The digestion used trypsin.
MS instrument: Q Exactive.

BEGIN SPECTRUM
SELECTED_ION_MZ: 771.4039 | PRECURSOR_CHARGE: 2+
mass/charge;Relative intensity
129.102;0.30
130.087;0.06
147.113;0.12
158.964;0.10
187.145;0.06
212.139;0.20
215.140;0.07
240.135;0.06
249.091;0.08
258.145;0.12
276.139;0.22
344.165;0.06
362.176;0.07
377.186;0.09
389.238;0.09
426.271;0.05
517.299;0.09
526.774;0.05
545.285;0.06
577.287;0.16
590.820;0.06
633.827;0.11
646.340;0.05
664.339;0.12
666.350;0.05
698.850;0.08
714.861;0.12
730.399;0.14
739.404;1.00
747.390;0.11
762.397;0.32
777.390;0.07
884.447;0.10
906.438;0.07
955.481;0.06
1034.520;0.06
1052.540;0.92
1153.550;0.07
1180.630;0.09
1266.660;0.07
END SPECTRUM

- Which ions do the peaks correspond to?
  147.113	y1 +K
389.238	y3 +IE
517.299	y5 +GA
646.340	y6 +E
747.390	y7 +T
884.447	y8 +H
955.481	y9 +A
1052.540	y10 +P
526.774	y10^2+
1180.630	y11 +K
590.820	y11^2+
664.339	y12^2+ +M[+15.9949]
714.861	y13^2+ +T
215.140	b2 +LT
362.176	b3 +M[+15.9949]
577.287	b11^2+
1266.660	b12 +I
633.827	b12^2+
129.102	y1-H2O
130.087	y1-NH3
258.145	y2-H2O
1034.520	y10-H2O
344.165	b3-H2O
426.271	b4-CH4SO
187.145	a2
739.404	prec-CH4SO^2+
762.397	prec-H2O^2+
249.091	int(TM[+15.9949])
276.139	int(M[+15.9949]K)
377.186	int(TM[+15.9949]K)

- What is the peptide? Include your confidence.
  LTM[+15.9949]KPAHTEGAIEK
Chance of being right: 99%

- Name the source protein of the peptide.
  Vitellogenin-A2 (P18709), residues 1029 to 1042 (other genes whose proteins hold it: 2).